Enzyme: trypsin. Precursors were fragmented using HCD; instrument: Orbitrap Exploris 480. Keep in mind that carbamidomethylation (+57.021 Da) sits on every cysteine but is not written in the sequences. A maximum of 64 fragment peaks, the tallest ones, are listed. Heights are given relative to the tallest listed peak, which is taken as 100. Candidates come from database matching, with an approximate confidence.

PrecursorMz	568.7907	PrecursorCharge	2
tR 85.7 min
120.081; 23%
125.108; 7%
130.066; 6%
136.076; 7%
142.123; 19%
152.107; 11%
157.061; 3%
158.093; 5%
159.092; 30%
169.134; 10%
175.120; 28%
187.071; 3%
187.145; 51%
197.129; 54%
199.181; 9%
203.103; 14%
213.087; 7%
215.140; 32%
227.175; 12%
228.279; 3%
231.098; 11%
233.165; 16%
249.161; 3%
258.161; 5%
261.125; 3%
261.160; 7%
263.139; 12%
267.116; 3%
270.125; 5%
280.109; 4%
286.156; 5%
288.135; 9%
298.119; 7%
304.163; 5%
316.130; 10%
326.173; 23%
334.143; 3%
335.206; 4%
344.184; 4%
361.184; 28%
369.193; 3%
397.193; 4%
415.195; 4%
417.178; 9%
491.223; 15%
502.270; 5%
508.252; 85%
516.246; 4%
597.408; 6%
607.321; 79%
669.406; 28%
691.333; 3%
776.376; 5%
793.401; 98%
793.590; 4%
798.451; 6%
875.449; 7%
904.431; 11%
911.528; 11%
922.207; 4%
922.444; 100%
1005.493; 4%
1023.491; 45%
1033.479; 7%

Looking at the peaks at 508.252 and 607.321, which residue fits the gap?
Gap 99.069: valine (V), residue mass 99.068.

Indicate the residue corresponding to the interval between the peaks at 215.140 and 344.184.
The interval measures 129.044 and matches glutamate (E), residue mass 129.043.

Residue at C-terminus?
Arginine [R].

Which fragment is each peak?
175.120 (y1 +R), 304.163 (y2 +E), 361.184 (y3 +G), 508.252 (y4 +F), 607.321 (y5 +V), 793.401 (y6 +W), 922.444 (y7 +E), 1023.491 (y8 +T), 215.140 (b2 +LT), 344.184 (b3 +E), 158.093 (y1-NH3), 491.223 (y4-NH3), 776.376 (y6-NH3), 904.431 (y7-H2O), 197.129 (b2-H2O), 326.173 (b3-H2O), 187.145 (a2), 187.071 (int(GE)), 203.103 (int(TE-CO)), 213.087 (int(TE-H2O)), 231.098 (int(TE)), 258.161 (int(WV-CO)), 286.156 (int(WV)), 288.135 (int(EW-CO)), 298.119 (int(EW-H2O)), 316.130 (int(EW)), 334.143 (int(FGE)), 415.195 (int(EWV)), 417.178 (int(TEW)), 516.246 (int(TEWV)), 120.081 (imm F), 159.092 (imm W)

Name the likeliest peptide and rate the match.
LTEWVFGER
Confidence in the match: confident

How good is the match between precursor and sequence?
The theoretical m/z is 568.7904, which gives an error of +0.6 ppm.